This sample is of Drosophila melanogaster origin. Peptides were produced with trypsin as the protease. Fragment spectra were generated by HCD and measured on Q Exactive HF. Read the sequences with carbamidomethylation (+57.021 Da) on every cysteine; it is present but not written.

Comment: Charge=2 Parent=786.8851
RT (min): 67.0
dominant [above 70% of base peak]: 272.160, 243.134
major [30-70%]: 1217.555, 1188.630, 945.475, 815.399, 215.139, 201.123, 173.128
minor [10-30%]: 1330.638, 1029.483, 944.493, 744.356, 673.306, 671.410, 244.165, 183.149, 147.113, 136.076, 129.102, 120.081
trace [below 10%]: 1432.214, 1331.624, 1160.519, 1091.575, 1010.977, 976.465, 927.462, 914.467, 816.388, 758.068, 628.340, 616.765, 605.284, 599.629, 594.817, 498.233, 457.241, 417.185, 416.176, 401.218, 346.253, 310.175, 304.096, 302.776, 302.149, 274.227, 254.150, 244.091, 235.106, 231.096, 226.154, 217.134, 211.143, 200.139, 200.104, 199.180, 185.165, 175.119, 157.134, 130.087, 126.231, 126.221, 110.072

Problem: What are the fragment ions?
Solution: 147.113 [y1], 310.175 [y2], 457.241 [y3], 673.306 [y5], 744.356 [y6], 815.399 [y7], 914.467 [y8], 1029.483 [y9], 1160.519 [y10], 1217.555 [y11], 1330.638 [y12], 243.134 [b2], 129.102 [y1-H2O], 130.087 [y1-NH3], 215.139 [a2], 304.096 [internal GMD], 120.081 [imm. F], 136.076 [imm. Y]

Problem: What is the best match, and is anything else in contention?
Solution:
1. IEIGMDVAASEFYK, probability 99%

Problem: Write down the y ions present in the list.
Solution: y1, y2, y3, y5, y6, y7, y8, y9, y10, y11 and y12.

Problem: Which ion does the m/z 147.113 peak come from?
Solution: The signal at m/z 147.113 corresponds to y1, namely the last residue (K), charge 1+.